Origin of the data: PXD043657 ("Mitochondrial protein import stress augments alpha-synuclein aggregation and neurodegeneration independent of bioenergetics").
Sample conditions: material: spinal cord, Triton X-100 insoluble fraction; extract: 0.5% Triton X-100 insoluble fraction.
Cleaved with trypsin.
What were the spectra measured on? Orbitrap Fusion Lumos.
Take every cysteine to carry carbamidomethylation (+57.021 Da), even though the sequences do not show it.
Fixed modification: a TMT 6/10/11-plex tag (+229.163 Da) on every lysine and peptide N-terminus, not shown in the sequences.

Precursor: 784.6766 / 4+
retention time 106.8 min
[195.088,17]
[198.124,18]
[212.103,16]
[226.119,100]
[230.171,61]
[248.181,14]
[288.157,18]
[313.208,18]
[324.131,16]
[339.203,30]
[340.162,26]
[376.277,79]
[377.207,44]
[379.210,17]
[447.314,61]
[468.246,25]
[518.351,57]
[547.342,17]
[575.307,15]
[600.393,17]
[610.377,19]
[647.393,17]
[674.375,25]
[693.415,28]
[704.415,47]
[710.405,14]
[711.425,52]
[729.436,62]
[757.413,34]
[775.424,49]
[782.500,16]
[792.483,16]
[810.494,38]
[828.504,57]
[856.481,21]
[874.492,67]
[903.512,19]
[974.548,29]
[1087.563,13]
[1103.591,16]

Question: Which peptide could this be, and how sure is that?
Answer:
1) M[Oxidation]PTVTVPQLELDVGLGHEAQAGEAAK - 99%

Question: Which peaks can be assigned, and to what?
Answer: int(GH) at 195.088, int(PQ-CO) at 198.124, int(PQ) at 226.119, tag ion at 230.171, int(GHE) at 324.131, int(PQL) at 339.203, y1 at 376.277, b1 at 377.207, y2 at 447.314, int(PQLE) at 468.246, y3 at 518.351, b3 at 575.307, b4-CH4SO at 610.377, y4 at 647.393, b4 at 674.375, y5 at 704.415, b5-CH4SO at 711.425, b5-H2O at 757.413, b5 at 775.424, b6-CH4SO at 810.494, b6-H2O at 856.481, b6 at 874.492, y7 at 903.512, y8 at 974.548, y9 at 1103.591